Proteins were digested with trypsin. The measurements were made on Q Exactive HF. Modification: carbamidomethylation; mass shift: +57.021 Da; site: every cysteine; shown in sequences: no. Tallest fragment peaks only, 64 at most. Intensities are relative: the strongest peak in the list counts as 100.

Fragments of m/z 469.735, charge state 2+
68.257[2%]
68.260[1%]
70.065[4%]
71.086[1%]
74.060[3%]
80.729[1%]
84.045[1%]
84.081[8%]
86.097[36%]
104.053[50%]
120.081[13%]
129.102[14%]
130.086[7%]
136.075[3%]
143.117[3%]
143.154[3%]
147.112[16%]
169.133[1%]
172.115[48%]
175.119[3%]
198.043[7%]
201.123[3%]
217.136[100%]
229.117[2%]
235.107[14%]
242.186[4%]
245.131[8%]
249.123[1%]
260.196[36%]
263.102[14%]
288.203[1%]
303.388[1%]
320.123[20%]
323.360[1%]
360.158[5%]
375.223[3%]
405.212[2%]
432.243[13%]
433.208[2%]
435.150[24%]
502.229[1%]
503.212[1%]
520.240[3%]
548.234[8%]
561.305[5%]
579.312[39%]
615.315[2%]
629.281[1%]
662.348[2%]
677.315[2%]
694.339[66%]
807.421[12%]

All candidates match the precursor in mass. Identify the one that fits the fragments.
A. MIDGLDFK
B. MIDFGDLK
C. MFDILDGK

B. For the b and y ions, the match counts are 6 for A, 9 for B and 3 for C.

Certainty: 0.99
Labelled peaks:
147.112 → y(1)
260.196 → y(2)
375.223 → y(3)
432.243 → y(4)
579.312 → y(5)
694.339 → y(6)
807.421 → y(7)
245.131 → b(2)
360.158 → b(3)
129.102 → y(1)-H2O
130.086 → y(1)-NH3
242.186 → y(2)-H2O
561.305 → y(5)-H2O
677.315 → y(6)-NH3
217.136 → a(2)
201.123 → internal ID-CO
229.117 → internal ID
235.107 → internal DF-CO
263.102 → internal DF
320.123 → internal DFG
433.208 → internal IDFG
435.150 → internal DFGD
84.081 → Imm-K-NH3
86.097 → Imm-L/I
104.053 → Imm-M
120.081 → Imm-F